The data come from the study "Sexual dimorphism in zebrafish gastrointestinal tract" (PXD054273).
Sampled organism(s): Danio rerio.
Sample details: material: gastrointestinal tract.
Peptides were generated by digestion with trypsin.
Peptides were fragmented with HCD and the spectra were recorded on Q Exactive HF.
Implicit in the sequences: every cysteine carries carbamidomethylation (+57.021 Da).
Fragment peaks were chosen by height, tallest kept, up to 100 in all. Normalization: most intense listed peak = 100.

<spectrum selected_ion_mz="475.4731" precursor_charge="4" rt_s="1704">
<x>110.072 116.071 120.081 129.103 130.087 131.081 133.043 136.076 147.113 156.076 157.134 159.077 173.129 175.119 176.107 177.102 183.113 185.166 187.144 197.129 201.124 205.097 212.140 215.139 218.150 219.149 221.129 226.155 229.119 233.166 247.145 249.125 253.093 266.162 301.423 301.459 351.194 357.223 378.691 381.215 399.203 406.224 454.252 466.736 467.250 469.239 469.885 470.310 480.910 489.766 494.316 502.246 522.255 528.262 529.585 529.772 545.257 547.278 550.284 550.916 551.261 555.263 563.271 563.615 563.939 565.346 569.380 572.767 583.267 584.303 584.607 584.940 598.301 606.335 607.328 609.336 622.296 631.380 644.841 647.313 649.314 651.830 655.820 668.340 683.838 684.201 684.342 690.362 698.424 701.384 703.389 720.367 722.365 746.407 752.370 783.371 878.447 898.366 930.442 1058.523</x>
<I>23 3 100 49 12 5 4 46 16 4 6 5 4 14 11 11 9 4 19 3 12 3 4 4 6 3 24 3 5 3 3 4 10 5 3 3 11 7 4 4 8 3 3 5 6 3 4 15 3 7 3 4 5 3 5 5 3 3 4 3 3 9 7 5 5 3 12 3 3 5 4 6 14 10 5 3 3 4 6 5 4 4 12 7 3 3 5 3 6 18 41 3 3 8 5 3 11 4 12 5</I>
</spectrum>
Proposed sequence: FTM(+15.99)HCLDM(+15.99)KPGFINR - 99%
Mods: oxidation on M3 and oxidation on M8; Calculated monoisotopic mass: 1897.8637 Da; Precursor mass error: -0.2 ppm; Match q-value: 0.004; Protein: Beta-galactosidase (si:dkey-224e22.2, A0A8M3AS61); Precursor neutral mass: 1897.863 Da; Order taken from the database: C5-L6, M8-K9, G11-N14
Marked peaks:
ion	m/z
y1	175.12
y5	606.34
y6	703.39
y8²⁺	489.77
y9²⁺	547.28
y11²⁺	683.84
y12²⁺	752.37
y13³⁺	550.92
y14³⁺	584.61
b2	249.13
y12-CH4SO²⁺	720.37
a2	221.13
H immonium	110.07
F immonium	120.08
C(cam) immonium	133.04
y14³⁺ M+1	584.94
y11²⁺ M+1	684.34